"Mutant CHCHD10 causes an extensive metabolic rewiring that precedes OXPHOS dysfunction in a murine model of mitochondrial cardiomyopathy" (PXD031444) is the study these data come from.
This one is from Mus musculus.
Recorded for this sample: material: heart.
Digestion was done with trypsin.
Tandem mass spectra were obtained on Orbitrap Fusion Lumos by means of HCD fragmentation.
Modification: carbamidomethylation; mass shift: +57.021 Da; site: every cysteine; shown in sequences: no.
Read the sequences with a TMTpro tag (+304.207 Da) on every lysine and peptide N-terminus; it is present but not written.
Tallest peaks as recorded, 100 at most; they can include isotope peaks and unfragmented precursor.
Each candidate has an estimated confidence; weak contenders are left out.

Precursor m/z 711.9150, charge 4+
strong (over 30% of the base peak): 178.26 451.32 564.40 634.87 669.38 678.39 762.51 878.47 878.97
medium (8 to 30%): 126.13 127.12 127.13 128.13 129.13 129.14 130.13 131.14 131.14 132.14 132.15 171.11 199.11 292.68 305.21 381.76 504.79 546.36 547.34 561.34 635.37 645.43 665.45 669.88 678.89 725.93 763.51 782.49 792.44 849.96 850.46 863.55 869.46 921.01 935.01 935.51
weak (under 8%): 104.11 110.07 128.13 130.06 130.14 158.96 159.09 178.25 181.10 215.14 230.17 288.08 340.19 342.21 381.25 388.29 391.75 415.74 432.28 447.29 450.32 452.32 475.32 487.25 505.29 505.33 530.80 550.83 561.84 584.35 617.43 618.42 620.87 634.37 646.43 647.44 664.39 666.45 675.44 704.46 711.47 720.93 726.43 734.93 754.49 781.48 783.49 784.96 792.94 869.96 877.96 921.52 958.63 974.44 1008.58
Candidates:
* GIAVHPELFSIDN[Deamidated]GLLTPTLK (98%)
Modified residues: deamidation on N13
Monoisotopic mass: 2843.6294 Da
Error: +0.5 ppm
Matched intensity: 83%
Bonds covered: 18 of 20
Protein match: Long-chain-fatty-acid--CoA ligase 1 (Acsl1, P41216)
Residues: 656-676
Observed mass: 2843.631 Da
Residues the ladder does not order: G1-I2, P6-E7
Peak labels:
- 878.47: b14(2+)
- 762.51: y4
- 878.97: b14(2+) 13C
- 451.32: y1
- 669.38: b10-H2O(2+)
- 678.39: b10(2+)
- 634.87: b9(2+)
- 564.40: y2
- 782.49: b5
- 849.96: b13(2+)
- 645.43: b4
- 561.34: b8(2+)
- 665.45: y3
- 381.76: y4(2+)
- 935.01: b15(2+)
- 792.44: b12(2+)
- 131.14: reporter
- 126.13: reporter
- 504.79: b7(2+)
- 128.13: reporter
- 935.51: b15(2+) 13C
- 129.13: reporter
- 127.13: reporter
- 725.93: b11-H2O(2+)
- 763.51: y4 13C
- 132.14: reporter
- 863.55: y5
- 127.12: reporter
- 129.14: reporter
- 131.14: reporter
- 132.15: reporter
- 635.37: b9(2+) 13C
- 199.11: TP internal
- 171.11: AV internal
- 678.89: b10(2+) 13C
- 305.21: intact tag
- 669.88: b10-H2O(2+) 13C
- 869.46: b14-H2O(2+)
- 546.36: b3
- 130.13: reporter
- 850.46: b13(2+) 13C
- 130.14: reporter
- 734.93: b11(2+)
- 726.43: b11-H2O(2+) 13C
- 215.14: LT internal
- 432.28: y5(2+)
- 110.07: imm H
- 792.94: b12(2+) 13C
- 754.49: a5
- 561.84: b8(2+) 13C
- 181.10: TP-H2O internal
- 340.19: PEL internal
- 391.75: b5(2+)
- 647.44: y3-H2O
- 505.29: b7(2+) 13C
- 128.13: reporter
- 783.49: b5 13C
- 1008.58: b7
- 475.32: b2
- 452.32: y1 13C
- 958.63: y6-H2O
- 646.43: b4 13C
- 487.25: PELF internal
- 666.45: y3 13C
- 869.96: b14-H2O(2+) 13C
- 288.08: DN[Deamidated]G internal
- 617.43: a4